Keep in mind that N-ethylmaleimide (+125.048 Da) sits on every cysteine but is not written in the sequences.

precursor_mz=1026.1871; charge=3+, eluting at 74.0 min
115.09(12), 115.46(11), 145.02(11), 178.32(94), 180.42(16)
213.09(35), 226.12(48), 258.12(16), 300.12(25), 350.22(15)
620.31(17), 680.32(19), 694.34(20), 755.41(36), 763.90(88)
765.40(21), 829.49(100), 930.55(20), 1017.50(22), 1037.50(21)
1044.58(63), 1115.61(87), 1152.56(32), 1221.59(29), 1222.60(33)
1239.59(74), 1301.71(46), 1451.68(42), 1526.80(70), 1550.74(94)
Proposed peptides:
  SDVAALHASQTASPDVPQWANTPAPLIYR	90%
Modifications: none | Formula: C137H210N38O43 | Theoretical neutral mass: 3075.5414 Da | Share of listed intensity explained: 79% | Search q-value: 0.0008 | Observed mass: 3075.539 Da | Order taken from the database: S1-H7, S9-A12, P14-D15, P17-Q18, P23-R29
Marked peaks:
- 213.09: PD internal
- 226.12: PQ internal
- 258.12: WA internal
- 300.12: SPD internal
- 620.31: b13++
- 694.34: b7
- 755.41: y13-NH3++
- 763.90: y13++
- 765.40: b8
- 829.49: y7
- 930.55: y8
- 1044.58: y9
- 1115.61: y10
- 1152.56: b12
- 1221.59: b13-H2O
- 1239.59: b13
- 1301.71: y11
- 1451.68: b15
- 1526.80: y13
- 1550.74: b16

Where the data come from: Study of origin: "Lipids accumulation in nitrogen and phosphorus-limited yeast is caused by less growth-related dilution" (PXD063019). The study's record names Yarrowia lipolytica and Rhodotorula toruloides. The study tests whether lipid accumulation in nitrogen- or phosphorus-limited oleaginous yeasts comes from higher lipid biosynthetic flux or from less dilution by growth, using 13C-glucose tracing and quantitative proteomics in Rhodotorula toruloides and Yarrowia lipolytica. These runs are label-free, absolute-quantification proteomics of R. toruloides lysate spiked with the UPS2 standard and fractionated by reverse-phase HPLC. Experimental condition: strain: IFO0880; material: cells; method: label-free data-dependent acquisition, Orbitrap Fusion Lumos. The digestion used trypsin. Fragmented using HCD.